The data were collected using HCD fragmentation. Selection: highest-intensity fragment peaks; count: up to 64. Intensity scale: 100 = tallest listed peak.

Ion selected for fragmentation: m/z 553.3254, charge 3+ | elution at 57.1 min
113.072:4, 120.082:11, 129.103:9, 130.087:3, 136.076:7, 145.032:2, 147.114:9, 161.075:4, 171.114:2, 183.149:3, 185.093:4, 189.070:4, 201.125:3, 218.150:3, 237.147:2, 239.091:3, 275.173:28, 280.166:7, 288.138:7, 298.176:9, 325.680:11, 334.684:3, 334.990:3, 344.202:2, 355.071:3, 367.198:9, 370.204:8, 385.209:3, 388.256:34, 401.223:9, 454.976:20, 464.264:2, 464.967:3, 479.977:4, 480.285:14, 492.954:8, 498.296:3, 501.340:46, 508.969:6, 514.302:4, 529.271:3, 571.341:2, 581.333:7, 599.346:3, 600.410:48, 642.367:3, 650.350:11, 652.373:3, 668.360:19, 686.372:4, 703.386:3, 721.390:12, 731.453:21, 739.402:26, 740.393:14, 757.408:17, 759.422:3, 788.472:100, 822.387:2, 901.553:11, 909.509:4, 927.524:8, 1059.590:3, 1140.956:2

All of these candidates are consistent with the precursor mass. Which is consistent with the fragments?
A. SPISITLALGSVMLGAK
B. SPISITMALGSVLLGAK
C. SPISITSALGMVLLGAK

C = SPISITSALGMVLLGAK.

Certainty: 99%
Annotated peaks:
129.10: y_1-H2O
130.09: y_1-NH3
147.11: y_1
161.08: int GM-CO
171.11: int LG
185.09: b_2
189.07: int GM
201.13: y_2-NH3
218.15: y_2
275.17: y_3
280.17: b_3-H2O
288.14: int GMV
298.18: b_3
344.20: int MVL
367.20: b_4-H2O
385.21: b_4
388.26: y_4
401.22: int LGMV
480.29: b_5-H2O
498.30: b_5
501.34: y_5
581.33: b_6-H2O
599.35: b_6
600.41: y_6
668.36: b_7-H2O
686.37: b_7
731.45: y_7
739.40: b_8-H2O
757.41: b_8
788.47: y_8
901.55: y_9
909.51: b_10-H2O
927.52: b_10